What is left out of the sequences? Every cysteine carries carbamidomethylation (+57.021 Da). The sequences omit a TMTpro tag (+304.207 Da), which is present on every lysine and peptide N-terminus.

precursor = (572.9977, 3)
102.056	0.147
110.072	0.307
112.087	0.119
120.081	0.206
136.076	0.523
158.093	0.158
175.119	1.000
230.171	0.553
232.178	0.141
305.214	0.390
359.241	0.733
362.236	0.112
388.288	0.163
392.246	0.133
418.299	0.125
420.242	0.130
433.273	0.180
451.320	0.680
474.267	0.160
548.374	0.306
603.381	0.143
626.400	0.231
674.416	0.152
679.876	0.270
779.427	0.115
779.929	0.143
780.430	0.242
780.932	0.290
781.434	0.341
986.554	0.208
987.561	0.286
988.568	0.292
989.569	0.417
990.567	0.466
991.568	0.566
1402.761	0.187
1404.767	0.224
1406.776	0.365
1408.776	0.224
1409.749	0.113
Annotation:
y1: 175.12
y3: 359.24
tag ion: 305.21
b6^2: 679.88
immonium F: 120.08
y4: 474.27
y1-NH3: 158.09
immonium E: 102.06
immonium R-NH3: 112.09
Assignment: FKTEEDAIR (90%)
PTMs: only the fixed ones
Share of listed intensity explained: 28%
Bonds covered: 3 of 8
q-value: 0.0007

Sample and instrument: In terms of species, the sample is from Arabidopsis thaliana. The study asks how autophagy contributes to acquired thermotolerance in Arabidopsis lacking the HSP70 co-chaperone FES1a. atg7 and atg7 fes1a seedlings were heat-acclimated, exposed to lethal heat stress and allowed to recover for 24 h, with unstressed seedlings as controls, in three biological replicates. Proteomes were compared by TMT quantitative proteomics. Sample details: material: seedlings; medium: MS solid medium. The proteins underwent trypsin digestion. Fragmentation was carried out by HCD, with Q Exactive HF as the instrument.